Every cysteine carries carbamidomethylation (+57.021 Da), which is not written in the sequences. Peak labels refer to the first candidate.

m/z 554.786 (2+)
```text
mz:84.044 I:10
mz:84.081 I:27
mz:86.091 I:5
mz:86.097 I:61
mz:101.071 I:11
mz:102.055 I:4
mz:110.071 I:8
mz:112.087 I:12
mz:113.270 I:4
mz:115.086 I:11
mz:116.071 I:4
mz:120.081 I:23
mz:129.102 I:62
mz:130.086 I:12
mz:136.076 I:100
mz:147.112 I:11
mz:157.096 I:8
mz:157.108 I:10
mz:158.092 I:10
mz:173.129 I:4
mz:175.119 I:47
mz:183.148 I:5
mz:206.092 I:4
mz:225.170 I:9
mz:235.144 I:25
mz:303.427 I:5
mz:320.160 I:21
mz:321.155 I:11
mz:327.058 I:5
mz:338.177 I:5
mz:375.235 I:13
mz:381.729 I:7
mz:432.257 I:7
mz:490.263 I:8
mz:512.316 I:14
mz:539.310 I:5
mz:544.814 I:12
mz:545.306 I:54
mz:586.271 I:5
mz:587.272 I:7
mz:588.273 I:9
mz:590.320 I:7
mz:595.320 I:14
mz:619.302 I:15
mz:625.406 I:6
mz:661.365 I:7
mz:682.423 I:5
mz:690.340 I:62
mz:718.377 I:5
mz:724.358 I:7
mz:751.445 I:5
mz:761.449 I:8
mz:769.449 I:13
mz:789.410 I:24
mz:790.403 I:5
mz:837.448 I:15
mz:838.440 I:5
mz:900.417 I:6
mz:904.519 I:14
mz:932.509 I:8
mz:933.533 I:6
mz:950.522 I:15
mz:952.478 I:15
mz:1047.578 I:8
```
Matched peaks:
84.044: immonium E-18
86.097: immonium L/I
102.055: immonium E
112.087: immonium R-17
129.102: a2
136.076: immonium Y
157.096: b2
157.108: y1-18
158.092: y1-17
175.119: y1
320.160: b3
375.235: y3
490.263: b5
619.302: b6
690.340: y6
789.410: y7
952.478: y8
Possible sequences:
1. GVYVAEDSIR (confident, 99%)
Mods: none
Calculated mass: 1107.5560 Da
Explained intensity: 51%
Taxon: Bacillus atrophaeus
Neutral mass: 1107.557 Da
Probable co-eluting peptide: RLIEIGSYR, charge 2, m/z 553.82; its peaks: b4 512.316, y5 595.320, b5 625.406, b6 682.423, y6 724.358, b7 769.449, y7 837.448, y8 950.522

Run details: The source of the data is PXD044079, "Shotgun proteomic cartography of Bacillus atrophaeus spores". The sample was obtained from Bacillus atrophaeus ATCC 9372. Recorded for this sample: strain: ATCC 9372; material: spores; extract: SDS-PAGE single band, trypsin digest. Protein cleavage by trypsin. The peptides were measured on Q Exactive HF.